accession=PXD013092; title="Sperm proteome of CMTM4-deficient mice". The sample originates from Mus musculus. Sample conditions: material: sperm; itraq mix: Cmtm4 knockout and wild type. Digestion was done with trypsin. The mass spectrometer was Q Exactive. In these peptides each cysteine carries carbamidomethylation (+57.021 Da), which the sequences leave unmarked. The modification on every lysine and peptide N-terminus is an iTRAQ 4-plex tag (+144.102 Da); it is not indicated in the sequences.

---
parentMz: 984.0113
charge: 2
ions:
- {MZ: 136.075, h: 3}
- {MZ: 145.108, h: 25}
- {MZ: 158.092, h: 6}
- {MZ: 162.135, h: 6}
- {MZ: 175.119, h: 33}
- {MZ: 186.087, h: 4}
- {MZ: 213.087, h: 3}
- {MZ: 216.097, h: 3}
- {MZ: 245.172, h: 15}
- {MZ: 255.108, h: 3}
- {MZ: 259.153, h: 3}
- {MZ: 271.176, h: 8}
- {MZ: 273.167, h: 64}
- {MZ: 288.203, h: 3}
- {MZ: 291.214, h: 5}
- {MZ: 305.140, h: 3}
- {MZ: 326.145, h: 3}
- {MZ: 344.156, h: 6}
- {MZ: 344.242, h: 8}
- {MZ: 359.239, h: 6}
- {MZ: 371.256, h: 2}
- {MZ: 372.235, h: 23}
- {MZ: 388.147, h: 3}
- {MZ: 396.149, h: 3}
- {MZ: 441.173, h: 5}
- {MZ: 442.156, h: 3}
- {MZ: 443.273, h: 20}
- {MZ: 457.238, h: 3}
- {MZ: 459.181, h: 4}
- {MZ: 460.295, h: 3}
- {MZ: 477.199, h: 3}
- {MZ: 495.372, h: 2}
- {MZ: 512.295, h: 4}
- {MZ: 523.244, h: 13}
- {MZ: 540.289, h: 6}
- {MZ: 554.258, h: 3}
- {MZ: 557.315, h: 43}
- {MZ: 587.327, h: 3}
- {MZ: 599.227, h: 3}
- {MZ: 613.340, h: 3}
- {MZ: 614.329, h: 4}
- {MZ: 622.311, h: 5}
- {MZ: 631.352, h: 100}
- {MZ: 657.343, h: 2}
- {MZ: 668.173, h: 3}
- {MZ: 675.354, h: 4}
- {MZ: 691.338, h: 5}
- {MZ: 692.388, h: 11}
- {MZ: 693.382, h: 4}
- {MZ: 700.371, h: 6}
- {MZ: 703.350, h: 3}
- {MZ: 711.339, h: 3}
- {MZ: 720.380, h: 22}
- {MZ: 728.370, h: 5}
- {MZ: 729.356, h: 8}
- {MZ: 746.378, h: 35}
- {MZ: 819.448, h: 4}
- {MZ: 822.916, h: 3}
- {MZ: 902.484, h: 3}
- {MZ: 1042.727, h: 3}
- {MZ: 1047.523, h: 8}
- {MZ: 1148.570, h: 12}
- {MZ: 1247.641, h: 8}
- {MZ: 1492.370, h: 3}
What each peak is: 175.119 y1 +R; 288.203 y2 +I; 359.239 y3 +A; 631.352 y6 +GNT; 746.378 y7 +N[Deamidated]; 1047.523 y10 +GMI; 1148.570 y11 +T; 1247.641 y12 +V; 273.167 b1 +Q; 372.235 b2 +V; 443.273 b3 +A; 557.315 b4 +N; 720.380 b5 +Y; 819.448 b6 +V; 158.092 y1-NH3; 271.176 y2-NH3; 613.340 y6-H2O; 614.329 y6-NH3; 728.370 y7-H2O; 729.356 y7-NH3; 540.289 b4-NH3; 703.350 b5-NH3; 902.484 b7-H2O; 245.172 a1; 344.242 a2; 692.388 a5; 186.087 internal AN; 216.097 internal NT; 344.156 internal GNTA; 388.147 internal N[Deamidated]GNT; 136.075 imm. Y; 145.108 tag ion
Suggested sequence: QVANYVTGMIN[Deamidated]GNTAIR - high, 99%
Mods: deamidation on N11 | Formula: C81[13C]3H139N24[15N]O27S | Explained intensity: 81% | Observed mass: 1966.008 Da